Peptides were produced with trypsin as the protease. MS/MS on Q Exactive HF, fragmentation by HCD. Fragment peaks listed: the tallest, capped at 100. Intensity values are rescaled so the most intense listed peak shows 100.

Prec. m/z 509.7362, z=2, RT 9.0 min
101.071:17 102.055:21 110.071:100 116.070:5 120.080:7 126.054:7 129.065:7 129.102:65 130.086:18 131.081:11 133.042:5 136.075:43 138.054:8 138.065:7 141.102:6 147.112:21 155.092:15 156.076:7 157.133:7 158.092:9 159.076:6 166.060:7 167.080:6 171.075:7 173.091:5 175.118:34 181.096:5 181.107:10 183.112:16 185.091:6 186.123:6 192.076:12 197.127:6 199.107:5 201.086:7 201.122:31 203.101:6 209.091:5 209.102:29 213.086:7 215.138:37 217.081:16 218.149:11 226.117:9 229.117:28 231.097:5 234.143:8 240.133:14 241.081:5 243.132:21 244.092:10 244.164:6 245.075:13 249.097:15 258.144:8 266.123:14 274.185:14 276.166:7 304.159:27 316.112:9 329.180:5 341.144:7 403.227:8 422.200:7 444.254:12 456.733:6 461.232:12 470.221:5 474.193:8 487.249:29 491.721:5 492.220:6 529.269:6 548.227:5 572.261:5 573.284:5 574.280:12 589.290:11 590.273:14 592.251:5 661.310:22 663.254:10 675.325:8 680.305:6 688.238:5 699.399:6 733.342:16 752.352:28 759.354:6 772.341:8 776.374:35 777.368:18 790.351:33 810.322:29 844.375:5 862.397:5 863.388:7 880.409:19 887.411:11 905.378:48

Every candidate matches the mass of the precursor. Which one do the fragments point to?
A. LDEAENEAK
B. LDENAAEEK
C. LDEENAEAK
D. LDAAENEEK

A; LDEAENEAK. Ion types: b and y; matched: 8 for A, 5 for B, 6 for C and 4 for D.

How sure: 0.99
Ions assigned: 147.112: y1; 218.149: y2; 461.232: y4; 590.273: y5; 661.310: y6; 790.351: y7; 905.378: y8; 229.117: b2; 129.102: y1-H2O; 130.086: y1-NH3; 329.180: y3-H2O; 572.261: y5-H2O; 772.341: y7-H2O; 201.122: a2; 102.055: imm E